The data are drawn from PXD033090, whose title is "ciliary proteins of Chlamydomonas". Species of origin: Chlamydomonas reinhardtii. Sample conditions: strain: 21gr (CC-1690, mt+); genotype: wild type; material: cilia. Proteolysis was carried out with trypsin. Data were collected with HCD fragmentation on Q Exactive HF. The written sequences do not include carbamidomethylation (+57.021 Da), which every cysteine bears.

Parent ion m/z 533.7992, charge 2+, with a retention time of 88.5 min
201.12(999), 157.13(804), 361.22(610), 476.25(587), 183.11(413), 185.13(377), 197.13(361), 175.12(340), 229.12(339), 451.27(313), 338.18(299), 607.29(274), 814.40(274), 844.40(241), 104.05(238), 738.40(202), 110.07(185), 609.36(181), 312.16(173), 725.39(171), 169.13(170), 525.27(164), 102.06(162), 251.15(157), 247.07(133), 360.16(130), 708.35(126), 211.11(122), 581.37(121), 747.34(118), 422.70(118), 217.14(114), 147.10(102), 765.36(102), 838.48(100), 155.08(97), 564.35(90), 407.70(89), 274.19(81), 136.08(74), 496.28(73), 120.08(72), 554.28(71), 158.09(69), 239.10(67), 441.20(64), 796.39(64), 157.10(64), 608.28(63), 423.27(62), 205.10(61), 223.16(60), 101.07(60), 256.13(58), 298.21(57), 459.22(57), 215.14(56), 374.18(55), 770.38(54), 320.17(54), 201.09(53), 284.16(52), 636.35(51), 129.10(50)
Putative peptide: EVISIHIGQA
Certainty: low
Runners-up: n/a
Measured neutral mass: 1065.584 Da
Matched peaks: imm(Q) at 101.07 | a1 at 102.06 | imm(H) at 110.07 | y2-17 at 201.09 | a2 at 201.12 | b2-18 at 211.11 | b2 at 229.12 | int(SIH-18) at 320.17 | int(SIH) at 338.18 | int(ISIH) at 451.27 | y5 at 525.27 | y7 at 725.39 | y8 at 838.48